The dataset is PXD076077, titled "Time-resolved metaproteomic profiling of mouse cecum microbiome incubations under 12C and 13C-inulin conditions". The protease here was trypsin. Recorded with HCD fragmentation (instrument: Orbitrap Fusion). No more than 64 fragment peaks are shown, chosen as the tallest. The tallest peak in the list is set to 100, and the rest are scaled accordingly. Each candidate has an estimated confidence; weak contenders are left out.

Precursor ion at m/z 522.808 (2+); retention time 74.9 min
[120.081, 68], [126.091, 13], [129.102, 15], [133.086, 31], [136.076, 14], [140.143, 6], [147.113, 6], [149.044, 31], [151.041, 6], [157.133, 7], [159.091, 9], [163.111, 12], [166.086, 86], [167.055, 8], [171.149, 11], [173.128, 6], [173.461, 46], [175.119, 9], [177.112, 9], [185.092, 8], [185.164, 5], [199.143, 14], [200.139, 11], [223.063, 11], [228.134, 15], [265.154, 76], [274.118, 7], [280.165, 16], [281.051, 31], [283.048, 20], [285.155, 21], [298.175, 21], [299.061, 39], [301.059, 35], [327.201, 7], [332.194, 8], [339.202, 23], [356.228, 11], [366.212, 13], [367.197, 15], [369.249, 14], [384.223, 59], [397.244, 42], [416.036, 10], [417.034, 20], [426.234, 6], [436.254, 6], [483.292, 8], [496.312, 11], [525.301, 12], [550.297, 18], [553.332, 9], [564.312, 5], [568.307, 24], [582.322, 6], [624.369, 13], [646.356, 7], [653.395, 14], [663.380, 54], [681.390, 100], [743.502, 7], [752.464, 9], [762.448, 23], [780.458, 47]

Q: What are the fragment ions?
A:
* 166.086 = y(1)
* 265.154 = y(2)
* 228.134 = b(2)
* 285.155 = b(3)
* 384.223 = b(4)
* 568.307 = b(6)
* 681.390 = b(7)
* 780.458 = b(8)
* 366.212 = b(4)-H2O
* 367.197 = b(4)-NH3
* 550.297 = b(6)-H2O
* 663.380 = b(7)-H2O
* 762.448 = b(8)-H2O
* 200.139 = a(2)
* 356.228 = a(4)
* 653.395 = a(7)
* 752.464 = a(8)
* 171.149 = internal VV-CO
* 185.092 = internal PS
* 199.143 = internal VV
* 280.165 = internal PSI-H2O
* 298.175 = internal PSI
* 397.244 = internal VPSI
* 496.312 = internal PSIVV
* 120.081 = immonium F

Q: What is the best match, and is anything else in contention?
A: QVGVPSIVVF
ID confidence: confident
Lower-ranked matches: -

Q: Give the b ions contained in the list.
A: b2, b3, b4, b6, b7 and b8.

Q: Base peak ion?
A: Peak m/z 681.390 -> b(7): the first 7 residues (QVGVPSI), charge 1+.

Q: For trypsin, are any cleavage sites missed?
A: None.

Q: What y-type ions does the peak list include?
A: y1 and y2.